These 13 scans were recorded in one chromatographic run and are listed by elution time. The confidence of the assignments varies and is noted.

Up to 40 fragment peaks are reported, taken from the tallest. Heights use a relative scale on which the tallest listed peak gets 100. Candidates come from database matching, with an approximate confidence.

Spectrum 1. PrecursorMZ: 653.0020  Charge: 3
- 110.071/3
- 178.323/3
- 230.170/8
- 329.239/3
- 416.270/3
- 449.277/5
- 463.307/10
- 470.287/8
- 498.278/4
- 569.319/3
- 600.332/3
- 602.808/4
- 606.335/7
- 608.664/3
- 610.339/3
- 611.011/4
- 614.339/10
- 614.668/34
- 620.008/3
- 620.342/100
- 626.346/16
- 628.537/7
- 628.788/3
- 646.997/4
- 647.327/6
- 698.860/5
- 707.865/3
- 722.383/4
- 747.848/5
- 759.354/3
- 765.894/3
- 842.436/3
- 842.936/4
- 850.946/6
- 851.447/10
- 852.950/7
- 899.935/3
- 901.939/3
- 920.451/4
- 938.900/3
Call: (tmt)-VSPGGRRES(ph)SGDSK(tmt)
Estimated confidence: 0.85
Alternative assignments: other [0.15]
PTMs: a TMT 6/10/11-plex tag on the N-terminus, phosphorylation on S9 and a TMT 6/10/11-plex tag on K14
Mass error: +0.5 ppm
Precursor neutral mass: 1955.984 Da
Fragment annotation: 620.342 (precursor-H3PO4 3+) | 463.307 (y2) | 470.287 (b7 2+) | 230.170 (tag ion) | 647.327 (precursor-NH3 3+) | 698.860 (b12-H3PO4 2+) | 747.848 (b12 2+) | 920.451 (y7-H3PO4) | 646.997 (precursor-H2O 3+) | 722.383 (y5) | 765.894 (y13-H3PO4 2+) | 329.239 (b1) | 569.319 (b9-H3PO4 2+) | 416.270 (b2)

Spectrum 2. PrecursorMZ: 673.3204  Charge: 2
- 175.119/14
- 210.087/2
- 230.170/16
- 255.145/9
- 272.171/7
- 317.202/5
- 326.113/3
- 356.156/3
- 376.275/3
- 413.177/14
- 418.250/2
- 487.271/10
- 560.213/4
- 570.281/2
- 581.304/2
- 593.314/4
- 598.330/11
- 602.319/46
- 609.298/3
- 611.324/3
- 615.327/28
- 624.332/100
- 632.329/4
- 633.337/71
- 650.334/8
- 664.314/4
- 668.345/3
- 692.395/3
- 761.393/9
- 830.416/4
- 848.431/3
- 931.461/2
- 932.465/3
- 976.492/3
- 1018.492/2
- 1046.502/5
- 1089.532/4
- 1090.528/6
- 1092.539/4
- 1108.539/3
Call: (tmt)-STS(ph)YPTQPR
Estimated confidence: 0.99
PTMs: a TMT 6/10/11-plex tag on the N-terminus and phosphorylation on S3
Mass error: -1.1 ppm
Precursor neutral mass: 1344.626 Da
Fragment annotation: 624.332 (precursor-H3PO4 2+) | 230.170 (tag ion) | 175.119 (y1) | 598.330 (y5) | 487.271 (b3-H3PO4) | 761.393 (y6) | 255.145 (y2-NH3) | 650.334 (b4-H3PO4) | 272.171 (y2) | 317.202 (b1) | 830.416 (y7-H3PO4) | 664.314 (precursor-H2O 2+) | 976.492 (b7-H3PO4) | 848.431 (b6-H3PO4) | 932.465 (y8-H3PO4 isotope) | 418.250 (b2) | 581.304 (y5-NH3) | 931.461 (y8-H3PO4)

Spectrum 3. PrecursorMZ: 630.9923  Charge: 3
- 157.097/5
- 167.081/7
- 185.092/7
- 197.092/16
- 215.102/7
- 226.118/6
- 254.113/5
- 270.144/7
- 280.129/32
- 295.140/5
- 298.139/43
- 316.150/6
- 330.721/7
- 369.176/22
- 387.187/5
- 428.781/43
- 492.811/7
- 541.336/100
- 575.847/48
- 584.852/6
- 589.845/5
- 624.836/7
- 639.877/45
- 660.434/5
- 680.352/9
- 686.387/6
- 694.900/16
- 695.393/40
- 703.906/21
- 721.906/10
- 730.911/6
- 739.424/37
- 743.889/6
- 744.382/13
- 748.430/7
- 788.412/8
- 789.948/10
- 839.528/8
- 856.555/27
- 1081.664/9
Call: (ac)-ATTAQQS(ph)PQPVAGK(tmt)R
Estimated confidence: 0.99
PTMs: acetylation on the N-terminus, phosphorylation on S7 and a TMT 6/10/11-plex tag on K14
Mass error: -0.7 ppm
Precursor neutral mass: 1889.955 Da
Fragment annotation: 541.336 (y8 2+) | 575.847 (y9-H3PO4 2+) | 639.877 (y10-H3PO4 2+) | 428.781 (y6 2+) | 298.139 (b3-H2O) | 739.424 (y12-H3PO4 2+) | 856.555 (y6) | 369.176 (b4-H2O) | 703.906 (y11-H3PO4 2+) | 197.092 (b2-H2O) | 744.382 (y11-NH3 2+) | 789.948 (y13-H3PO4 2+) | 1081.664 (y8) | 680.352 (y10-NH3 2+) | 788.412 (y12 2+) | 839.528 (y6-NH3) | 215.102 (b2) | 492.811 (y7 2+) | 624.836 (y9 2+) | 330.721 (y4 2+) | 226.118 (int. PQ) | 316.150 (b3) | 743.889 (y11-H2O 2+) | 660.434 (y4) | 387.187 (b4)

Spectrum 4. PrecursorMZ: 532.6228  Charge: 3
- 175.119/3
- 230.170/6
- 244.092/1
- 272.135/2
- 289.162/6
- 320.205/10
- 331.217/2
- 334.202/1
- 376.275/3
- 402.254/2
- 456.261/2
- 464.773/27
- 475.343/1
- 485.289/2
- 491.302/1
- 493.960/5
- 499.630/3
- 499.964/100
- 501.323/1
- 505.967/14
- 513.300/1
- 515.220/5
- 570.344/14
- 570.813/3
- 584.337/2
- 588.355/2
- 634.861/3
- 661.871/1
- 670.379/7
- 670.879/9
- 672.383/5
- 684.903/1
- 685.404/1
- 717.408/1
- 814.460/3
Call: (tmt)-TAVS(ph)PPSRDK(tmt)
Estimated confidence: 0.99
PTMs: a TMT 6/10/11-plex tag on the N-terminus, phosphorylation on S4 and a TMT 6/10/11-plex tag on K10
Mass error: -1.2 ppm
Precursor neutral mass: 1594.847 Da
Fragment annotation: 499.964 (precursor-H3PO4 3+) | 464.773 (y6 2+) | 570.344 (b4-H3PO4) | 230.170 (tag ion) | 814.460 (y5-NH3) | 376.275 (y1) | 402.254 (b2) | 272.135 (int. RD) | 456.261 (y6-NH3 2+) | 584.337 (y9-H3PO4 2+) | 331.217 (b1) | 491.302 (y2) | 717.408 (y4-NH3) | 501.323 (b3)

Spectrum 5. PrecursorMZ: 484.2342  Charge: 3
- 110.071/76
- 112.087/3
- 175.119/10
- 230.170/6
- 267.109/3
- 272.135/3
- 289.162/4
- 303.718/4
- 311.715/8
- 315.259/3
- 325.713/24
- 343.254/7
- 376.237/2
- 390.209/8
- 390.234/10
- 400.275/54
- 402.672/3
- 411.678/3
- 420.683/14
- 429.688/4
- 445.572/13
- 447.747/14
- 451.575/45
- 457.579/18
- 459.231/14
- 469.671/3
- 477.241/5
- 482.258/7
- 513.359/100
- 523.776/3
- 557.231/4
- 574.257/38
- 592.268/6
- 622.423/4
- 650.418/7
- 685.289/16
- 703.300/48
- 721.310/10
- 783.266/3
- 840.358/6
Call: (tmt)-LGIHEDS(ph)TNR
Estimated confidence: 0.99
PTMs: a TMT 6/10/11-plex tag on the N-terminus and phosphorylation on S7
Mass error: -0.6 ppm
Precursor neutral mass: 1449.681 Da
Fragment annotation: 513.359 (b3) | 110.071 (imm. H) | 400.275 (b2) | 703.300 (y6-H3PO4) | 451.575 (precursor-H3PO4 3+) | 574.257 (y5-H3PO4) | 325.713 (b4 2+) | 420.683 (y7-H3PO4 2+) | 447.747 (b6 2+) | 459.231 (y4-H3PO4) | 175.119 (y1) | 390.234 (b5 2+) | 390.209 (y3) | 650.418 (b4) | 482.258 (b7-H3PO4 2+) | 343.254 (b1) | 230.170 (tag ion) | 840.358 (y7-H3PO4) | 289.162 (y2) | 622.423 (a4) | 783.266 (y6-H2O) | 469.671 (y7 2+) | 267.109 (int. HE) | 272.135 (y2-NH3) | 315.259 (a1) | 112.087 (imm. R-NH3)

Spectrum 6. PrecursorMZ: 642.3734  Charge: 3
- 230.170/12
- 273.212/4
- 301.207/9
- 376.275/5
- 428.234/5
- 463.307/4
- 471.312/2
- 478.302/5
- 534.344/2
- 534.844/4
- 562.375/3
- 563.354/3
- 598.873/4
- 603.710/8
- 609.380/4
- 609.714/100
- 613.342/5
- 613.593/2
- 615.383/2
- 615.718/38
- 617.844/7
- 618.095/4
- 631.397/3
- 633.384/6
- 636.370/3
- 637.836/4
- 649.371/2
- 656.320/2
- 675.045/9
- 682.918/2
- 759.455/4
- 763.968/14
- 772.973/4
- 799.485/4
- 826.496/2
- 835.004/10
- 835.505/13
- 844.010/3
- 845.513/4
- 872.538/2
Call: (tmt)-APAK(tmt)ELGAS(ph)VSK(tmt)
Estimated confidence: 0.99
PTMs: a TMT 6/10/11-plex tag on the N-terminus, a TMT 6/10/11-plex tag on K4, phosphorylation on S9 and a TMT 6/10/11-plex tag on K12
Mass error: -1.0 ppm
Precursor neutral mass: 1924.098 Da
Fragment annotation: 609.714 (precursor-H3PO4 3+) | 763.968 (y11-H3PO4 2+) | 230.170 (tag ion) | 301.207 (b1) | 633.384 (b9-H3PO4 2+) | 478.302 (b5 2+) | 376.275 (y1) | 759.455 (y6-H3PO4) | 534.844 (b6 2+) | 598.873 (b8 2+) | 273.212 (a1) | 463.307 (y2) | 562.375 (y3) | 563.354 (b7 2+) | 631.397 (y4-H3PO4) | 636.370 (precursor-H2O 3+) | 872.538 (y7-H3PO4) | 682.918 (b10-H3PO4 2+)

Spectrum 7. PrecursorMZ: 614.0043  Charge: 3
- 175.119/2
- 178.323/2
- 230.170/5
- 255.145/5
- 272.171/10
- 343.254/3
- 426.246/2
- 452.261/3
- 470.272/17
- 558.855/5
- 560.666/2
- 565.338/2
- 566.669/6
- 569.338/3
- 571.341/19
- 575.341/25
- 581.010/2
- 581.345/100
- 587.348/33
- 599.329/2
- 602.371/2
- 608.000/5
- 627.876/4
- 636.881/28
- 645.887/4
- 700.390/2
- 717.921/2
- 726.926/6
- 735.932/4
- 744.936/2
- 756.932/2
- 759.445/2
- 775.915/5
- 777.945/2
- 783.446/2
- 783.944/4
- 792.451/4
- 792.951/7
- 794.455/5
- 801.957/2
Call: (tmt)-LSSLEK(tmt)SS(ph)PTPR
Estimated confidence: 0.95
PTMs: a TMT 6/10/11-plex tag on the N-terminus, a TMT 6/10/11-plex tag on K6 and phosphorylation on S8
Mass error: +0.1 ppm
Precursor neutral mass: 1838.991 Da
Fragment annotation: 581.345 (precursor-H3PO4 3+) | 636.881 (b8-H3PO4 2+) | 470.272 (y4) | 272.171 (y2) | 558.855 (b6 2+) | 230.170 (tag ion) | 255.145 (y2-NH3) | 775.915 (b10-H2O 2+) | 608.000 (precursor-H2O 3+) | 735.932 (b10-H3PO4 2+) | 452.261 (y4-H2O) | 343.254 (b1) | 759.445 (b5) | 700.390 (y11-H3PO4 2+) | 175.119 (y1) | 602.371 (b7 2+)

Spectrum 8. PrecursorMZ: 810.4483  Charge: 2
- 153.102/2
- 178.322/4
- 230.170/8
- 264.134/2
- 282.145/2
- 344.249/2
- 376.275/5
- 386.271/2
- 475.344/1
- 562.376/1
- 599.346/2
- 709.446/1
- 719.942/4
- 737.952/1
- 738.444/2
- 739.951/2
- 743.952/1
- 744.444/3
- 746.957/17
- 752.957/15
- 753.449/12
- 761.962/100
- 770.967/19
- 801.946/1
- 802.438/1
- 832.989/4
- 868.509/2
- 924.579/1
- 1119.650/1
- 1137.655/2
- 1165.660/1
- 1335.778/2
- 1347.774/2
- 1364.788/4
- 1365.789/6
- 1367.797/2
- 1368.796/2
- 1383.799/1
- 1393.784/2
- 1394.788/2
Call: (tmt)-RGSS(ph)ITFSVK(tmt)
Estimated confidence: 0.40
Alternative assignments: (tmt)-RGS(ph)SITFSVK(tmt) [0.35]; (tmt)-RGSSIT(ph)FSVK(tmt) [0.15]
Precursor neutral mass: 1618.882 Da
Fragment annotation (best match): 230.170 (tag ion) | 376.275 (y1) | 599.346 (b4-H3PO4) | 386.271 (b1) | 562.376 (y3) | 475.344 (y2) | 709.446 (y4)

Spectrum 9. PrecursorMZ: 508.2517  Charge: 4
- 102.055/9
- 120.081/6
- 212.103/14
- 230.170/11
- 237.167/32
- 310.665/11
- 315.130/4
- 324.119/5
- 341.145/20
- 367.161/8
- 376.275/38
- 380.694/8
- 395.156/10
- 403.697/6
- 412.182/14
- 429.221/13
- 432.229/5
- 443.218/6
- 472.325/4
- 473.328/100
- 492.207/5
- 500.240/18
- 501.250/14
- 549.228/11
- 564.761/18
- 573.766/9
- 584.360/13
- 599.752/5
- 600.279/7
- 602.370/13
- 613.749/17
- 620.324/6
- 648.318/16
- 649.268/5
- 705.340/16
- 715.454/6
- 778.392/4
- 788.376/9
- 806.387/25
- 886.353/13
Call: (tmt)-SDS(ph)FGTPNEAIEPK(tmt)
Estimated confidence: 0.95
PTMs: a TMT 6/10/11-plex tag on the N-terminus, phosphorylation on S3 and a TMT 6/10/11-plex tag on K14
Mass error: -1.7 ppm
Precursor neutral mass: 2028.978 Da
Fragment annotation: 473.328 (y2) | 376.275 (y1) | 237.167 (y2 2+) | 806.387 (b6-H3PO4) | 341.145 (int. PNE) | 648.318 (b4-H3PO4) | 705.340 (b5-H3PO4) | 412.182 (int. PNEA) | 501.250 (b3-H3PO4) | 212.103 (int. PN) | 602.370 (y3) | 886.353 (b6-H2O) | 584.360 (y3-H2O) | 230.170 (tag ion) | 102.055 (imm. E) | 120.081 (imm. F) | 715.454 (y4) | 432.229 (b2) | 315.130 (int. NEA)

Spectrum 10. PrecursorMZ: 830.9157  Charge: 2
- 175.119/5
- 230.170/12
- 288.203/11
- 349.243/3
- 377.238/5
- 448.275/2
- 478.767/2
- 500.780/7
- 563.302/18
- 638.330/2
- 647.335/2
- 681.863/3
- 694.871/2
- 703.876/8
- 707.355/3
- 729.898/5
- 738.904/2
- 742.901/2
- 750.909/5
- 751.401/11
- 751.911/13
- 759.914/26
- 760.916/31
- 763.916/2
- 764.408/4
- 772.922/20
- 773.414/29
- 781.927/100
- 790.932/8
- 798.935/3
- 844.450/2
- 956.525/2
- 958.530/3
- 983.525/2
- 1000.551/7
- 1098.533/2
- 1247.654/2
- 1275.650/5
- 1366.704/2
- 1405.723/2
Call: (tmt)-FADGSIRTS(ph)ELR
Estimated confidence: 0.50
Alternative assignments: (tmt)-FADGSIRT(ph)SELR [0.35]; (tmt)-FADGS(ph)IRTSELR [0.15]
Precursor neutral mass: 1659.817 Da
Fragment annotation (best match): 781.927 (precursor-H3PO4 2+) | 563.302 (b3) | 230.170 (tag ion) | 288.203 (y2) | 1000.551 (y9-H3PO4) | 500.780 (y9-H3PO4 2+) | 175.119 (y1) | 1275.650 (b10-H3PO4) | 377.238 (b1) | 958.530 (b7-H2O) | 349.243 (a1) | 707.355 (b5) | 448.275 (b2) | 638.330 (b10-H3PO4 2+) | 1098.533 (y9) | 694.871 (b11-H3PO4 2+)

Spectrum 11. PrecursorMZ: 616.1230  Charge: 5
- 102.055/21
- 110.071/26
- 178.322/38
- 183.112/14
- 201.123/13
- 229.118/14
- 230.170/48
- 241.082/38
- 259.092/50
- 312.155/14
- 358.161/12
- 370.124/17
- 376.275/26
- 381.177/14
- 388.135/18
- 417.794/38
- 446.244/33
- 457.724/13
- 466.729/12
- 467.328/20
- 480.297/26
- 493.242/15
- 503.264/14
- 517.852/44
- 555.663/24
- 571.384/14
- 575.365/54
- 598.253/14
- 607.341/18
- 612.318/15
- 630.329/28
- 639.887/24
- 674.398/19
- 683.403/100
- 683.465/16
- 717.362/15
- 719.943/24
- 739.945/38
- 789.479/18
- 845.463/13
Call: (tmt)-ESPSSQS(ph)ASSLEVLSEDTVTK(tmt)K(tmt)
Estimated confidence: 0.60
Alternative assignments: (tmt)-ESPSSQSAS(ph)SLEVLSEDTVTK(tmt)K(tmt) [0.20]; (tmt)-ESPSSQSASS(ph)LEVLSEDTVTK(tmt)K(tmt) [0.15]
Precursor neutral mass: 3075.579 Da
Fragment annotation (best match): 683.403 (y8 2+) | 575.365 (y6 2+) | 230.170 (tag ion) | 517.852 (y5 2+) | 739.945 (y9 2+) | 417.794 (y3 2+) | 446.244 (b2) | 630.329 (b4) | 376.275 (y1) | 639.887 (y7 2+) | 102.055 (imm. E) | 467.328 (y4 2+) | 674.398 (y8-H2O 2+) | 789.479 (y10 2+) | 717.362 (b5) | 612.318 (b4-H2O) | 229.118 (int. EV) | 183.112 (int. SL-H2O) | 201.123 (int. SL)

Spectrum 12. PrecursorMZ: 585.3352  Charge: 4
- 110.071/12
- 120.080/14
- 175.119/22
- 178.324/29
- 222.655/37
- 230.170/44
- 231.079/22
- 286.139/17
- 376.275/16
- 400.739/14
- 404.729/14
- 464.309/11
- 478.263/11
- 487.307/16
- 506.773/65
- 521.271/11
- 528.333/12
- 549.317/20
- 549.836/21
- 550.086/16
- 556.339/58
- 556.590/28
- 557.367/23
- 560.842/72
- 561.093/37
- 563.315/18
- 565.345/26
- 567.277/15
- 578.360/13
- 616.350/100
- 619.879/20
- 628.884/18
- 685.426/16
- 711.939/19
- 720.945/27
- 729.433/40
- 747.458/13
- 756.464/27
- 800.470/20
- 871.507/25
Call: (tmt)-SLGEIAALTS(ph)K(tmt)LGDLRR
Estimated confidence: 0.90
Alternative assignments: (tmt)-SLGEIAALT(ph)SK(tmt)LGDLRR [0.05]
PTMs: a TMT 6/10/11-plex tag on the N-terminus, phosphorylation on S10 and a TMT 6/10/11-plex tag on K11
Mass error: -3.0 ppm
Precursor neutral mass: 2337.312 Da
Fragment annotation (best match): 616.350 (b4) | 560.842 (precursor-H3PO4 4+) | 230.170 (tag ion) | 729.433 (b5) | 561.093 (precursor-H3PO4 4+ isotope) | 222.655 (y3 2+) | 756.464 (b11-H3PO4 2+) | 720.945 (y11-H3PO4 2+) | 871.507 (b7) | 175.119 (y1) | 800.470 (b6) | 628.884 (y9-H3PO4 2+) | 286.139 (int. LGD) | 487.307 (b3) | 685.426 (y10-H3PO4 2+) | 578.360 (y8-H3PO4 2+)

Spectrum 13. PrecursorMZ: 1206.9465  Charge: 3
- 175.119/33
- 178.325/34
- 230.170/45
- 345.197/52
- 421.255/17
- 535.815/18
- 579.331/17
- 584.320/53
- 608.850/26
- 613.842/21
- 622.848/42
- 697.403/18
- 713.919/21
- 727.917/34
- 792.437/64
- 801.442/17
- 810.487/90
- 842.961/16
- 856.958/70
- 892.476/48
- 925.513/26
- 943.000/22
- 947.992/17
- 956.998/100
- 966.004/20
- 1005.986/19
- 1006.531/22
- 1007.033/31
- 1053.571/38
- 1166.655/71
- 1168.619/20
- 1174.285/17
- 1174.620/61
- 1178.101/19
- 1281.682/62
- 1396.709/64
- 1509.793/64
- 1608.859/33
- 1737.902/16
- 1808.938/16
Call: (tmt)-DLGS(ph)K(tmt)ESSPLEEAEVLDDIQDLIYFVR
Estimated confidence: 0.90
Alternative assignments: (tmt)-DLGSK(tmt)ES(ph)SPLEEAEVLDDIQDLIYFVR [0.05]
PTMs: a TMT 6/10/11-plex tag on the N-terminus, phosphorylation on S4 and a TMT 6/10/11-plex tag on K5
Mass error: +0.5 ppm
Precursor neutral mass: 3617.818 Da
Fragment annotation (best match): 956.998 (b14-H3PO4 2+) | 810.487 (y6) | 1166.655 (y9) | 856.958 (b12-H3PO4 2+) | 1509.793 (y12) | 1396.709 (y11) | 792.437 (b11-H3PO4 2+) | 1281.682 (y10) | 1174.620 (precursor-H3PO4 3+ isotope) | 584.320 (y4) | 345.197 (b1) | 892.476 (b13-H3PO4 2+) | 230.170 (tag ion) | 622.848 (b8-H3PO4 2+) | 1053.571 (y8) | 727.917 (b10-H3PO4 2+) | 175.119 (y1) | 1608.859 (y13) | 1007.033 (b15-H3PO4 2+ isotope) | 925.513 (y7) | 1006.531 (b15-H3PO4 2+) | 1005.986 (b14 2+) | 1178.101 (b18-H3PO4 2+) | 697.403 (y5) | 535.815 (b6-H3PO4 2+) | 579.331 (b7-H3PO4 2+) | 421.255 (y3) | 1174.285 (precursor-H3PO4 3+) | 1737.902 (y14) | 1808.938 (y15)

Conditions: Species sampled: Mus musculus. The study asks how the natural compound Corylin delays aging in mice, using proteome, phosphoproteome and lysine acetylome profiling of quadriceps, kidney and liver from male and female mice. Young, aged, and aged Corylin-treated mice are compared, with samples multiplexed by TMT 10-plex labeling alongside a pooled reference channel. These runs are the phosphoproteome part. Tissue proteins extracted, trypsin digested, TMT 10-plex labeled and pooled; acetyl-lysine immunoaffinity enrichment, then TiO2 phosphopeptide enrichment of flow-through; 2D nanoLC-MS/MS on Dionex UltiMate 3000 with Orbitrap Fusion Lumos, MS2 quantification. Recorded for this sample: strain: C57BL/6J; material: quadriceps muscle; extract: TiO2 phosphopeptide enrichment (acetyl-lysine flow-through); sex: female; mixed groups: young, aged, aged + Corylin, pooled reference. Proteins were digested with trypsin. MS/MS acquired on Orbitrap Fusion Lumos.